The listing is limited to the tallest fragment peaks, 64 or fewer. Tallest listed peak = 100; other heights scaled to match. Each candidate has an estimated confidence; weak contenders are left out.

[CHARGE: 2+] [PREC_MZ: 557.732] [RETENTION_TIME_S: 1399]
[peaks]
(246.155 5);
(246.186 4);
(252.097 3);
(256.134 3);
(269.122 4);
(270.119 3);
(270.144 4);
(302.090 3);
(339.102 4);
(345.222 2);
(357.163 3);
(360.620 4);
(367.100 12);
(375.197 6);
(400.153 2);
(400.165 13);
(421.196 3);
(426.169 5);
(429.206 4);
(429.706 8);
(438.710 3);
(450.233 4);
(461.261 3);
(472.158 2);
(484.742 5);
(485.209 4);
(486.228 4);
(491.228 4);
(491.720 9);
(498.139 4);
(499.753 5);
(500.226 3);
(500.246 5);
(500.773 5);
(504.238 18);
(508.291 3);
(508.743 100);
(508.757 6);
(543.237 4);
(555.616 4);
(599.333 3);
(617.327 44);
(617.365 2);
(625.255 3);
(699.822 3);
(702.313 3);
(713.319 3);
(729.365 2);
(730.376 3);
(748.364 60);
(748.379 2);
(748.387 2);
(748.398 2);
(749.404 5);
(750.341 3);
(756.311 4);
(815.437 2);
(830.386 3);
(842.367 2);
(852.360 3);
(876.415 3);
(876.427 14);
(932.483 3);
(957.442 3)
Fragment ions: 246.155: y2 +AR | 375.197: y3 +E | 504.238: y4 +E | 617.327: y5 +L | 748.364: y6 +M | 876.427: y7 +Q | 438.710: y7²⁺ | 367.100: b3 +S[+79.9663]AQ | 498.139: b4 +M | 486.228: y4-H2O | 429.706: y7-H2O²⁺ | 269.122: b3-H3PO4 | 400.165: b4-H3PO4 | 842.367: b8-H3PO4 | 339.102: a3 | 508.743: prec-H3PO4²⁺
Plausible peptides:
  S[+79.9663]AQMLEEAR	99%
Modified residues: phosphorylation on S1
Formula: C41H72N13O19PS
Calculated monoisotopic mass: 1113.4526 Da
Matched intensity: 64%
Bonds covered: 6 of 8
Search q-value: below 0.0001
Species: Homo sapiens
Measured neutral mass: 1113.449 Da
Stretches of unproven order: S1-A2, A8-R9

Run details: Sample species: Homo sapiens. Enzyme used for proteolysis: trypsin.